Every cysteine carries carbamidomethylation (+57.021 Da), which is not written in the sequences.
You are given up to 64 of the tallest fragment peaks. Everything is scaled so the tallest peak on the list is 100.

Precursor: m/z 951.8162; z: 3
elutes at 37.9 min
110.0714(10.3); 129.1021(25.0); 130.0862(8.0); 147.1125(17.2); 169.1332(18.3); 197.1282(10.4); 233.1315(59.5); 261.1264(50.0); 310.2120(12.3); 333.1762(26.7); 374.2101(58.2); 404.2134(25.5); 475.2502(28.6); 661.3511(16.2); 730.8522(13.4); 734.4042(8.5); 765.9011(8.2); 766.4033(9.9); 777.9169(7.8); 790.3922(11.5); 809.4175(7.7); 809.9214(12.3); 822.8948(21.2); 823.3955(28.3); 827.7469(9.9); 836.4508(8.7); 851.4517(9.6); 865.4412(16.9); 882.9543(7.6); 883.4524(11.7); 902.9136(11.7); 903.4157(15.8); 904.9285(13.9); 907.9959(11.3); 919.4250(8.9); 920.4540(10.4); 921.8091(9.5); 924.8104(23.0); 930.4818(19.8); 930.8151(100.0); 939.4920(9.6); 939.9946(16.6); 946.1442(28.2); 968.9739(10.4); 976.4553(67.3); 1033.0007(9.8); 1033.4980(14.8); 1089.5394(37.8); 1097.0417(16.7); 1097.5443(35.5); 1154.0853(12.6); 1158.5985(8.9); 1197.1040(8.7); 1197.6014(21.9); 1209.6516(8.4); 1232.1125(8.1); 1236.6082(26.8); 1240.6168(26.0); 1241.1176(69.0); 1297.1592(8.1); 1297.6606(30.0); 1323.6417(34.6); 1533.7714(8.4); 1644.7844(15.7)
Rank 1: M[Oxidation]LISSIKEKYPSHSFIGEESVAAGEK
Probability correct: 0.99
PTMs: oxidation on M1 | Formula: C126H201N31O42S | Calculated mass: 2852.4266 Da | Precursor error: +0.1 ppm | Intensity explained: 73% | Backbone bonds with an ion: 17 of 25 | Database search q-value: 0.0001 | Protein's organism: Homo sapiens
Interpreted peaks: 147.1125 y(1) | 333.1762 y(3) | 404.2134 y(4) | 475.2502 y(5) | 790.3922 y(8) | 976.4553 y(10) | 1089.5394 y(11) | 1236.6082 y(12) | 1323.6417 y(13) | 730.8522 y(14)^2 | 1644.7844 y(16) | 822.8948 y(16)^2 | 1033.0007 y(19)^2 | 1197.1040 y(22)^2 | 1240.6168 y(23)^2 | 1297.1592 y(24)^2 | 261.1264 b(2) | 374.2101 b(3) | 661.3511 b(6) | 1209.6516 b(10) | 765.9011 b(13)^2 | 809.4175 b(14)^2 | 882.9543 b(15)^2 | 939.4920 b(16)^2 | 1097.0417 b(19)^2 | 129.1021 y(1)-18 | 130.0862 y(1)-17 | 1232.1125 y(23)-17^2 | 197.1282 b(2)-64 | 310.2120 b(3)-64 | 930.4818 b(16)-18^2 | 233.1315 a(2) | 946.1442 precursor-17^3 | 110.0714 immonium H | 766.4033 b(13)^2 isotope | 809.9214 b(14)^2 isotope | 823.3955 y(16)^2 isotope | 883.4524 b(15)^2 isotope | 939.9946 b(16)^2 isotope | 1033.4980 y(19)^2 isotope | 1097.5443 b(19)^2 isotope | 1197.6014 y(22)^2 isotope | 1241.1176 y(23)^2 isotope

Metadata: Sample organism: Homo sapiens. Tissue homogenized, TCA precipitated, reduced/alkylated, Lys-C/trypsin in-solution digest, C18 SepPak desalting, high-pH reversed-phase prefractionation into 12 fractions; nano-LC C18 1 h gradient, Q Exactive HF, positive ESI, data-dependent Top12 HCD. Experimental condition: material: right atrium biopsy; clinical group: mitral valve regurgitation; fraction: 3. The peptides come from proteins digested with trypsin. Peptides were fragmented with HCD.